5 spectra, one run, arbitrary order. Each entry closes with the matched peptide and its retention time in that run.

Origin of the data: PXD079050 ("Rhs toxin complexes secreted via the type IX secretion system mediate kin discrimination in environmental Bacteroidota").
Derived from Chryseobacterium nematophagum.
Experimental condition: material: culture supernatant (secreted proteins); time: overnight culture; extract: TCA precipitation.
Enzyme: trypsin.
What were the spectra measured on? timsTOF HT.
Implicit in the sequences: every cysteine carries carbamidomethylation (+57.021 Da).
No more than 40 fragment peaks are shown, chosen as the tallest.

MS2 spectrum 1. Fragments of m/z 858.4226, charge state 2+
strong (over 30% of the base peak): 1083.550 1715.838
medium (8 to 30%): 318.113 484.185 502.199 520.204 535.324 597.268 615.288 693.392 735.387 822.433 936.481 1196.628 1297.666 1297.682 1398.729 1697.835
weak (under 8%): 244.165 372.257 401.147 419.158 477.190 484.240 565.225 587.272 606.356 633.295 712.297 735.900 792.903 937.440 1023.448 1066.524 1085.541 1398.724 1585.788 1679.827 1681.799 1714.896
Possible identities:
- MDATTIFNESAYKPK [0.99]
Annotation:
mz,ion
244.17,y2
372.26,y3
535.32,y4
606.36,y5
693.39,y6
822.43,y7
936.48,y8
1083.55,y9
1196.63,y10
1297.68,y11
1398.73,y12
735.39,y13^2
792.90,y14^2
318.11,b3
419.16,b4
520.20,b5
633.30,b6
1023.45,b9
1066.52,y9-NH3
401.15,b4-H2O
502.20,b5-H2O
615.29,b6-H2O
1715.84,parent
RT (min): 38.0

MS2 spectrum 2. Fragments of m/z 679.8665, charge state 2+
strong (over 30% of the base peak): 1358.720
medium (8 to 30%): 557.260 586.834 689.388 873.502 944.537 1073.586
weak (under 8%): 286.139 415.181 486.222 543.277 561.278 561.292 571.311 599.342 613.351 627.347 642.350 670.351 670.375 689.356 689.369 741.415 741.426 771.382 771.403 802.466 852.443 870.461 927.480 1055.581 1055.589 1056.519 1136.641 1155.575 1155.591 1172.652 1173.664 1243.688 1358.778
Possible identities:
- DAVEAAIKEEVGK [0.99]
Annotation:
mz,ion
561.29,y5
689.39,y6
802.47,y7
873.50,y8
944.54,y9
1073.59,y10
1172.65,y11
586.83,y11^2
1243.69,y12
286.14,b3
415.18,b4
486.22,b5
557.26,b6
670.35,b7
927.48,b9
1056.52,b10
1155.59,b11
543.28,y5-H2O
1055.58,y10-H2O
613.35,y12-H2O^2
642.35,a7
1358.72,parent
1173.66,y11+i
RT (min): 33.4

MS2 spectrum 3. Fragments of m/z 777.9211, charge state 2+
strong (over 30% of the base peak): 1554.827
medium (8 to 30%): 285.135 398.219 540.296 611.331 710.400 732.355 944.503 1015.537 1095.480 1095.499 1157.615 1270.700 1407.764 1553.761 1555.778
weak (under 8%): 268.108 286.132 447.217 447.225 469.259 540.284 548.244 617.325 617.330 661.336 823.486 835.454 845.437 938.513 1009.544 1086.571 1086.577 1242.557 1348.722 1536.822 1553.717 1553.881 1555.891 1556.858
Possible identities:
- FHIAAAVLDAVDQGK [0.99]
Annotation:
mz,ion
447.22,y4
617.33,y6
732.36,y7
845.44,y8
944.50,y9
1015.54,y10
1086.58,y11
1157.62,y12
1270.70,y13
1407.76,y14
285.14,b2
398.22,b3
469.26,b4
540.30,b5
611.33,b6
710.40,b7
823.49,b8
938.51,b9
1009.54,b10
1554.83,parent
RT (min): 45.7

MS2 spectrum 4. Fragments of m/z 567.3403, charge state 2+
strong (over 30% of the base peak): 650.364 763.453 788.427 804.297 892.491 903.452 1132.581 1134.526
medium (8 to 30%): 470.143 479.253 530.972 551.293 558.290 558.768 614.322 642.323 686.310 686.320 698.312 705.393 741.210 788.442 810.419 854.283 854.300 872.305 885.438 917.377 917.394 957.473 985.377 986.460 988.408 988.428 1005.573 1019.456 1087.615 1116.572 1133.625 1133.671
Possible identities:
- KLELVGVGYR [0.99]
Annotation:
mz,ion
551.29,y5
650.36,y6
763.45,y7
892.49,y8
1005.57,y9
1133.67,parent
RT (min): 32.9

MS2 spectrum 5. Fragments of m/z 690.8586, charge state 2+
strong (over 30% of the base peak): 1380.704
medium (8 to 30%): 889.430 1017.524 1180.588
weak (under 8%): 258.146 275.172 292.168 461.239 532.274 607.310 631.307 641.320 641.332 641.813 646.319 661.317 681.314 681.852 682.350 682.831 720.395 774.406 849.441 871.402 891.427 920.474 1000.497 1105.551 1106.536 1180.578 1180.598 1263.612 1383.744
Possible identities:
- VTYKDLEAGEQK [0.99]
Annotation:
mz,ion
275.17,y2
461.24,y4
532.27,y5
661.32,y6
774.41,y7
889.43,y8
1017.52,y9
1180.59,y10
641.32,y11^2
607.31,b5
720.40,b6
849.44,b7
920.47,b8
1106.54,b10
258.15,y2-NH3
1000.50,y9-NH3
681.85,parent-H2O^2
682.35,parent-NH3^2
1380.70,parent
292.17,internal YK
RT (min): 24.5